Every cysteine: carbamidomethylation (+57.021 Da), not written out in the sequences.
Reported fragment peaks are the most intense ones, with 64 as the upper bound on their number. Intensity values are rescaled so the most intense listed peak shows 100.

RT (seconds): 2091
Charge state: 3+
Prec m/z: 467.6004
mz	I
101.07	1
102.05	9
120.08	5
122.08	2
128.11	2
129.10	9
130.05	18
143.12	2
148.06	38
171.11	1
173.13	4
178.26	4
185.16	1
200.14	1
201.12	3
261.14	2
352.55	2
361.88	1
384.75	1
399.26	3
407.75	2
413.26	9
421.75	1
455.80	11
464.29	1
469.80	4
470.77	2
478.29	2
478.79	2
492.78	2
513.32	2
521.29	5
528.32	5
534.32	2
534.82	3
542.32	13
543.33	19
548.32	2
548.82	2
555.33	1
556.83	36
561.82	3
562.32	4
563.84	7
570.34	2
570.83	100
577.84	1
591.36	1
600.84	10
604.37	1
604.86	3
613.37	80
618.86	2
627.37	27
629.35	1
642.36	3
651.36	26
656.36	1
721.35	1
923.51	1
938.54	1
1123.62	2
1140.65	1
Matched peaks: 570.83 b10++ | 148.06 y1 | 627.37 b11++ | 651.36 y11++ | 543.33 y9++ | 130.05 y1-H2O | 542.32 b9++ | 600.84 y10++ | 102.05 immonium E | 562.32 b10-NH3++ | 173.13 a2 | 561.82 b10-H2O++ | 201.12 b2 | 534.82 y9-H2O++ 13C | 261.14 y2 | 143.12 GL-CO internal | 1123.62 b10-NH3 | 534.32 y9-H2O++ | 478.79 b8++ 13C | 478.29 b8++ | 618.86 b11-NH3++ | 938.54 b8-NH3 | 1140.65 b10 | 421.75 b7++ | 171.11 GL internal | 101.07 immonium Q
Hits: {"VTDLRRTLQGLE": "firm, 99%"}
Modified residues: none
Molecular formula: C59H105N19O20
Monoisotopic mass: 1399.7783 Da
Mass error: +0.7 ppm
Cleavages seen: 8 of 11
Organism: Homo sapiens
Observed mass: 1399.779 Da

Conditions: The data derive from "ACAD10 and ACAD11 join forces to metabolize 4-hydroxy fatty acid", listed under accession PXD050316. The analysed material came from Homo sapiens. Experimental condition: material: cell lysate affinity pull-down; extract: anti-HA pull-down. The digestion used Glu-C. Instrument: Orbitrap Fusion Lumos; fragmentation: HCD.